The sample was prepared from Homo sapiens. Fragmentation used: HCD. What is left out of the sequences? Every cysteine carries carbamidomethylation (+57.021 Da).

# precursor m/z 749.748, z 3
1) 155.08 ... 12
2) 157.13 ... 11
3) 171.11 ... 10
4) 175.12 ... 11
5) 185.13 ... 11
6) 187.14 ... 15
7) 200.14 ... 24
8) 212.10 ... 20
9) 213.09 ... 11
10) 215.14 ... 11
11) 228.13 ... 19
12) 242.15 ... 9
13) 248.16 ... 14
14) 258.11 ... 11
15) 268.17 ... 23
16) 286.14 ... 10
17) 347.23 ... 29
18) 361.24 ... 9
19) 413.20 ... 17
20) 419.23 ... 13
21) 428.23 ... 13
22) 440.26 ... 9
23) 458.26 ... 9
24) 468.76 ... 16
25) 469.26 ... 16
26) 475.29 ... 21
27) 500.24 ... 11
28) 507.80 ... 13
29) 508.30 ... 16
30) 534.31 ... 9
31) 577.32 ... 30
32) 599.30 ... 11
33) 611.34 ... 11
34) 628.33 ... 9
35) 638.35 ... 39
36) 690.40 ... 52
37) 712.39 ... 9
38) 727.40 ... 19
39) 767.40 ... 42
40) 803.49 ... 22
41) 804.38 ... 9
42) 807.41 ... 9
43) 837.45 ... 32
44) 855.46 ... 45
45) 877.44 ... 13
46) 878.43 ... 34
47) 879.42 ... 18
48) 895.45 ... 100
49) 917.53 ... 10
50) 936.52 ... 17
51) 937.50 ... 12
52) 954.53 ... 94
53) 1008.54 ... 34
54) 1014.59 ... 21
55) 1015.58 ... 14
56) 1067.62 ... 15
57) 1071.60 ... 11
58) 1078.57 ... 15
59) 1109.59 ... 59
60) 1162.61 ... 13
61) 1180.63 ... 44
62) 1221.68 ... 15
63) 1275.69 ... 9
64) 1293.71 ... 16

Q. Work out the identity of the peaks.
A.
347.23,y3
475.29,y4
638.35,y5
767.40,y6
895.45,y7
1008.54,y8
1109.59,y9
1180.63,y10
1293.71,y11
228.13,b2
855.46,b8
428.23,b8++
954.53,b9
1067.62,b10
534.31,b10++
458.26,y4-NH3
877.44,y7-H2O
878.43,y7-NH3
1162.61,y10-H2O
1275.69,y11-H2O
837.45,b8-H2O
419.23,b8-H2O++
936.52,b9-H2O
937.50,b9-NH3
468.76,b9-H2O++
1221.68,b12-H2O
611.34,b12-H2O++
200.14,a2
157.13,int(IA-CO)
185.13,int(IA)
187.14,int(TI-CO)
215.14,int(TI)
242.15,int(IQ)
258.11,int(QE)
413.20,int(PLSD)
500.24,int(PLSDS)
599.30,int(PLSDSV)
469.26,b9-H2O++ iso1

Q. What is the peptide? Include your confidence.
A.
#1 NLKPLSDSVIATIQEYQSLK	high